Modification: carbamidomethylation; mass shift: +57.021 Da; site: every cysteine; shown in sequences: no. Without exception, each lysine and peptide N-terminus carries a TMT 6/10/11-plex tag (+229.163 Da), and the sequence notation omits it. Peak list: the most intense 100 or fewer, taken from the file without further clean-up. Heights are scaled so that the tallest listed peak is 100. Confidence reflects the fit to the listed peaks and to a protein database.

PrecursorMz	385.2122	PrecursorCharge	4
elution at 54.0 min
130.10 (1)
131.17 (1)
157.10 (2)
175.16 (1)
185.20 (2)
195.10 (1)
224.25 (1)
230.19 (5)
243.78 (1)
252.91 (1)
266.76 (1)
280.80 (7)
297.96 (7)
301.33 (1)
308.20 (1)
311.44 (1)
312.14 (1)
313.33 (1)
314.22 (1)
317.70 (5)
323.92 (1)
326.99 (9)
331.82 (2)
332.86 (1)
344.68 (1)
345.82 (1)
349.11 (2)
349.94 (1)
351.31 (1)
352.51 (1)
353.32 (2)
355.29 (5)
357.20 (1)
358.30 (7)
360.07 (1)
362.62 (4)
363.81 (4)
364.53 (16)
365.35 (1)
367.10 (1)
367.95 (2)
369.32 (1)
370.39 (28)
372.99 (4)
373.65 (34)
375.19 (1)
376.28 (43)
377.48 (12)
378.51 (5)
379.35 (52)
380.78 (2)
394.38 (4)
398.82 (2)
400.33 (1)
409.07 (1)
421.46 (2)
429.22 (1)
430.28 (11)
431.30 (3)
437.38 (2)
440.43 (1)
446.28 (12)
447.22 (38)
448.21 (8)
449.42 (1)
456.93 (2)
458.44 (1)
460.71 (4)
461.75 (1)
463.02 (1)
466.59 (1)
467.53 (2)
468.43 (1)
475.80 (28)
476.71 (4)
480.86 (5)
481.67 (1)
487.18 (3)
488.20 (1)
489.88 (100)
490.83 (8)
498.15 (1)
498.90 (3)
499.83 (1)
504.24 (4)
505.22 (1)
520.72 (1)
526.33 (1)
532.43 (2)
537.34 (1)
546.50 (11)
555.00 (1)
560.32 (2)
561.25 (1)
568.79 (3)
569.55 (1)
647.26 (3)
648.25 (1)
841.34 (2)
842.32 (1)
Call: AEGCHGHLAK (almost certain, 99%)
Molecular formula: C60[13C]8H110N18[15N]2O18S; Precursor mass error: -2.6 ppm; Share of listed intensity explained: 52%; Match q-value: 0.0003; Taxon: Rattus norvegicus; Measured neutral mass: 1536.820 Da; Residues whose order the peaks leave open: A1-E2, H5-H7
Explained peaks:
| m/z | ion |
|---|---|
| 489.88 | b7^2 |
| 376.28 | y1 |
| 447.22 | y2 |
| 370.39 | y8^3 |
| 377.48 | y1 isotope |
| 446.28 | y6^2 |
| 430.28 | b2 |
| 546.50 | b8^2 |
| 326.99 | b7^3 |
| 448.21 | y2 isotope |
| 280.80 | y3^2 |
| 358.30 | y1-H2O |
| 647.26 | b4 |
| 487.18 | b3 |
| 431.30 | b2 isotope |
| 560.32 | y3 |
| 648.25 | b4 isotope |
| 488.20 | b3 isotope |
| 561.25 | y3 isotope |

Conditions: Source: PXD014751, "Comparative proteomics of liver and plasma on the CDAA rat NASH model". In terms of species, the sample is from Rattus norvegicus. Digested with trypsin. Which instrument and fragmentation? Orbitrap Fusion Lumos and CID. Low-resolution MS/MS; allow 0.5 m/z on fragment masses.